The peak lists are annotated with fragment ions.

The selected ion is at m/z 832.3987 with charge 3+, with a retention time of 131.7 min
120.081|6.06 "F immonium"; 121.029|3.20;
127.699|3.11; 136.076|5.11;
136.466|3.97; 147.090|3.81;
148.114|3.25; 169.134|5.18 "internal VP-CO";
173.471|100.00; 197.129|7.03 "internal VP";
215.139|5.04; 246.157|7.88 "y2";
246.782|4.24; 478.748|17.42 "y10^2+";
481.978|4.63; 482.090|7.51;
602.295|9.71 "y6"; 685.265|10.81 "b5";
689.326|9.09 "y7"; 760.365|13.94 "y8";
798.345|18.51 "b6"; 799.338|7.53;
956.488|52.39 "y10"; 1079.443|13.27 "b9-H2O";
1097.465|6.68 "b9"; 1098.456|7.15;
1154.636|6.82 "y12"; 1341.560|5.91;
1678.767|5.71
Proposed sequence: [Formyl]-FNEEHIPDSPFVVPVASPSGDAR (confidence 35%)
Observed mass: 2494.174 Da

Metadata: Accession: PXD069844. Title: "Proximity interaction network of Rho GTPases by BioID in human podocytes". Species sampled: Homo sapiens. Experimental condition: material: immortalized podocytes, streptavidin pulldown; treatment: BioID bait Rac1; genotype: wild type. Proteins were proteolysed with trypsin. Data acquired on Orbitrap Fusion.